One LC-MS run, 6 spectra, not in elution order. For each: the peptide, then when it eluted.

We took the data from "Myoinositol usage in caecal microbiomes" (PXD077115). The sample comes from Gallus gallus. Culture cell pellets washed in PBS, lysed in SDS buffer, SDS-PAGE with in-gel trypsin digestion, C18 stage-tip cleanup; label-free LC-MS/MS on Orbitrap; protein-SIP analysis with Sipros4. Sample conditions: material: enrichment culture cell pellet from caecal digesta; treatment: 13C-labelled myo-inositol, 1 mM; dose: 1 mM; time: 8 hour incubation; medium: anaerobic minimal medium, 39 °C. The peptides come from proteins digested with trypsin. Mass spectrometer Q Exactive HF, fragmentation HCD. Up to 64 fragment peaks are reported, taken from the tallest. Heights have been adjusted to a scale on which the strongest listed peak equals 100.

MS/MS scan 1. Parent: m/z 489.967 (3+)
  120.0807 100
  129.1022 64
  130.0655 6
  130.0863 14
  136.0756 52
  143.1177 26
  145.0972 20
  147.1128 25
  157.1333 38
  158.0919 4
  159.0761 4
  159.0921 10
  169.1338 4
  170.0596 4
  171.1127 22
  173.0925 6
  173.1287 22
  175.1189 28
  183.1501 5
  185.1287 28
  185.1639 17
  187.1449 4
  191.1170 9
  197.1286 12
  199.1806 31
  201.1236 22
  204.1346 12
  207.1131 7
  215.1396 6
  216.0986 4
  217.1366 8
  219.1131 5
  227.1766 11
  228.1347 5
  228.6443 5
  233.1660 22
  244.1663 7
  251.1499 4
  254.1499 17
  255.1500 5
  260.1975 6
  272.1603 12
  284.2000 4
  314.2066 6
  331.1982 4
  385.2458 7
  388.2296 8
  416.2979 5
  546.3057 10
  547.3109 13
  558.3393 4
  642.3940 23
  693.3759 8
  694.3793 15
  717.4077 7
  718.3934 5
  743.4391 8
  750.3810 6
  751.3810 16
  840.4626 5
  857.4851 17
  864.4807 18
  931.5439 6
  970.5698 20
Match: IASLILNTPELRK
Confidence in the match: 99%
Could also be: nothing close
Annotated peaks: y1-H2O (129.1022); a2 (157.1333); b2 (185.1287); y1 (147.1128); y5 (642.3940); y8 (970.5698); b3-H2O (254.1499); y7 (857.4851); y1-NH3 (130.0863); b3 (272.1603); y6 (743.4391); a3 (244.1663); b4 (385.2458); int(SLI) (314.2066); y3 (416.2979); y7-NH3 (840.4626)
Retention time: 30.2 min

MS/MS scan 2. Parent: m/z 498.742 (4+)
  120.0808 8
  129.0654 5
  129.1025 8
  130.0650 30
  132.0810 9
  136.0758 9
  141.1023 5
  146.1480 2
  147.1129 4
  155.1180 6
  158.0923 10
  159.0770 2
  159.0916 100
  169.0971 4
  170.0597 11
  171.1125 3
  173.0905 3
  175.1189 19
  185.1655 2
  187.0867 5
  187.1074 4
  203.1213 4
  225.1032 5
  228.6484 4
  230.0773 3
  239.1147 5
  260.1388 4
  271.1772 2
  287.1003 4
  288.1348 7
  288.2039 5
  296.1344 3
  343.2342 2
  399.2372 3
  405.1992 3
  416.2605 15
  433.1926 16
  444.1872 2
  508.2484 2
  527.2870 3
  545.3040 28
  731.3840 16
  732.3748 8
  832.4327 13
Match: HTGHWLGDNAATWEQLR
Confidence in the match: 99%
Could also be: nothing close
Annotated peaks: W immonium (159.0916); y4 (545.3040); y1 (175.1189); b4 (433.1926); y5 (731.3840); y3 (416.2605); y6 (832.4327); y1-NH3 (158.0923); int(TW) (288.1348); y2 (288.2039); b2 (239.1147); int(TW-CO) (260.1388); int(GDN) (287.1003); b3 (296.1344); a4 (405.1992); y4-H2O (527.2870); int(LG) (171.1125); int(AT) (173.0905); int(DN) (230.0773); y3-NH3 (399.2372); int(TG) (159.0770); y2-NH3 (271.1772); int(WEQ) (444.1872)
Retention time: 28.9 min

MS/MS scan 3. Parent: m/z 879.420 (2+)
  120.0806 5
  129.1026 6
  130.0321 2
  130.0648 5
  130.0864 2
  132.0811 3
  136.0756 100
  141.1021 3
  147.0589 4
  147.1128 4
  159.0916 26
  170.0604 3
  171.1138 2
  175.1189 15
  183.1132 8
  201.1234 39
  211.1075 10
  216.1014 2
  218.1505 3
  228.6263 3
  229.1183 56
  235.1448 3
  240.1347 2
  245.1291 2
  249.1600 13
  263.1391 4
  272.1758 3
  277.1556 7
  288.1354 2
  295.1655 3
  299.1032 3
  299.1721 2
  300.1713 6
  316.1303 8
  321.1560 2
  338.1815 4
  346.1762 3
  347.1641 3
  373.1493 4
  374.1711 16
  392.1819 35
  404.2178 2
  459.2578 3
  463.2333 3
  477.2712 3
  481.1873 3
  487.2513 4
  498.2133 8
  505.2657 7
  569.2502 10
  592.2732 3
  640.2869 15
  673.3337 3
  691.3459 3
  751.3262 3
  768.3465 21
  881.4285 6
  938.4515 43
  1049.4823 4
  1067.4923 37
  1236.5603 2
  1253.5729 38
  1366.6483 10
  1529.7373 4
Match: EVYLWEGIQAAC[Carbamidomethyl]YR
Confidence in the match: 99%
Could also be: nothing close
Annotated peaks: Y immonium (136.0756); b2 (229.1183); y8 (938.4515); a2 (201.1234); y10 (1253.5729); y9 (1067.4923); b3 (392.1819); W immonium (159.0916); y6 (768.3465); b3-H2O (374.1711); y1 (175.1189); y5 (640.2869); int(YL-CO) (249.1600); b2-H2O (211.1075); y11 (1366.6483); y4 (569.2502); int(WE) (316.1303); y3 (498.2133); b4 (505.2657); int(YL) (277.1556); int(LW) (300.1713); y7 (881.4285); int(WEG) (373.1493); y9-H2O (1049.4823); y2 (338.1815); int(VY) (263.1391); b4-H2O (487.2513); int(LW-CO) (272.1758); y6-NH3 (751.3262); b5 (691.3459); int(YLW) (463.2333); y3-NH3 (481.1873); b5-H2O (673.3337); a4 (477.2712); int(VY-CO) (235.1448); int(YLWE) (592.2732); y2-NH3 (321.1560); int(WE-CO) (288.1354); int(GI) (171.1138); int(GIQ) (299.1721)
Retention time: 39.1 min

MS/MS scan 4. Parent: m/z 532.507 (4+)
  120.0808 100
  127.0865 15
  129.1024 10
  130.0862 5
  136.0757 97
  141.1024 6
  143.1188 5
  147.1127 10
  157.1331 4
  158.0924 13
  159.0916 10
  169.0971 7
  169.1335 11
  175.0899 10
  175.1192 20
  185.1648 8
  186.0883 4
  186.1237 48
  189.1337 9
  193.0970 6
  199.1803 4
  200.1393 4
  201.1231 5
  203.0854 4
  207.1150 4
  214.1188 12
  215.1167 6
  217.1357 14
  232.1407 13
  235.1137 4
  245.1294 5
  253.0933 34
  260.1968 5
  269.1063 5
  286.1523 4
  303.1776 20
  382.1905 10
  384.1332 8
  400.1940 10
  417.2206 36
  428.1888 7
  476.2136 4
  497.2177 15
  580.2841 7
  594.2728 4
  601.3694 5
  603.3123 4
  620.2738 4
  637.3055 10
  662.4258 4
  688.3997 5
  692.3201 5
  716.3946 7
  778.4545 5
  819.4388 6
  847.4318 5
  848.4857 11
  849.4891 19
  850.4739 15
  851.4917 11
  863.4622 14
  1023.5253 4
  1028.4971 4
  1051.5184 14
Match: LMHDPFAMRPFFGYNAGR
Confidence in the match: 99%
Could also be: nothing close
Annotated peaks: F immonium (120.0808); Y immonium (136.0757); y4 (417.2206); int(HD) (253.0933); y1 (175.1192); y3 (303.1776); b4 (497.2177); a2 (217.1357); y2 (232.1407); y1-NH3 (158.0924); y6 (637.3055); b3 (382.1905); y4-NH3 (400.1940); int(AM-CO) (175.0899); int(MHD) (384.1332); y5 (580.2841); y2-NH3 (215.1167); b2 (245.1294); int(MH) (269.1063); y6-NH3 (620.2738); y9 (1028.4971); int(NA) (186.0883); y3-NH3 (286.1523); b5 (594.2728); int(AM) (203.0854)
Retention time: 36.4 min

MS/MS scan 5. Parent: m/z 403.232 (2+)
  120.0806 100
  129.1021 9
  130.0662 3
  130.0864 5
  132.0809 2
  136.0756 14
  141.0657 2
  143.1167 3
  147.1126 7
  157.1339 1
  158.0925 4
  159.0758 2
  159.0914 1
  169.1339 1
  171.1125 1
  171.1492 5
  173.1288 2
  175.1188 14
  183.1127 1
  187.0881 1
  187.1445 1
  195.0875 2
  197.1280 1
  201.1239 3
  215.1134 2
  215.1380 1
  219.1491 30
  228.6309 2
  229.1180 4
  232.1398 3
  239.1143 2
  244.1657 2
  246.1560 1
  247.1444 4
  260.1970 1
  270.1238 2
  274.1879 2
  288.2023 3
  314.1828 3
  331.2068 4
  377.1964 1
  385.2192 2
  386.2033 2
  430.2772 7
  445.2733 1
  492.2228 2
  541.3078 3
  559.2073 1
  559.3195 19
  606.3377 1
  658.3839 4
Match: FVEVVGR
Confidence in the match: 99%
Could also be: nothing close
Annotated peaks: F immonium (120.0806); a2 (219.1491); y5 (559.3195); y1 (175.1188); y4 (430.2772); b2 (247.1444); y1-NH3 (158.0925); int(VE) (229.1180); y3 (331.2068); y6 (658.3839); int(VE-CO) (201.1239); y5-H2O (541.3078); y3-NH3 (314.1828); y2 (232.1398); y2-NH3 (215.1134)
Retention time: 20.1 min

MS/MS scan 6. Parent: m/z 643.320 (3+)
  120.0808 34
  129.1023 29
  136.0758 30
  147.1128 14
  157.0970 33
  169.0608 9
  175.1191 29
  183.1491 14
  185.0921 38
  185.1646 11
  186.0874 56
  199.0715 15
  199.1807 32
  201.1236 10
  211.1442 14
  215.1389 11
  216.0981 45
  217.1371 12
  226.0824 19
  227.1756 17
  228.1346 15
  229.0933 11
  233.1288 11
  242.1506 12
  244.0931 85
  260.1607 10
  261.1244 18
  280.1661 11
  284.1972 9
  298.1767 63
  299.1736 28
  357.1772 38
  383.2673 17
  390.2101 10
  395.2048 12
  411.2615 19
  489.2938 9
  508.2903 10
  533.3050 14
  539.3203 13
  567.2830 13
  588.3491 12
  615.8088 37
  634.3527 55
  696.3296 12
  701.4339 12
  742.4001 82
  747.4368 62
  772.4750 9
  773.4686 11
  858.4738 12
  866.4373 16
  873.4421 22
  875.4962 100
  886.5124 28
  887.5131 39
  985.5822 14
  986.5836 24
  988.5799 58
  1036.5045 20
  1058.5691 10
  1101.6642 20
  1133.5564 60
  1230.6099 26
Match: NEILNNPPYMPHLGYR
Confidence in the match: 99%
Could also be: nothing close
Annotated peaks: b2 (244.0931); y6 (742.4001); y9 (1133.5564); a2 (216.0981); b3 (357.1772); y10^2+ (615.8088); Y immonium (136.0758); y1 (175.1191); y10 (1230.6099); y7 (873.4421); y8 (1036.5045); b2-H2O (226.0824); y9^2+ (567.2830); y3 (395.2048); y4 (508.2903)
Retention time: 32.6 min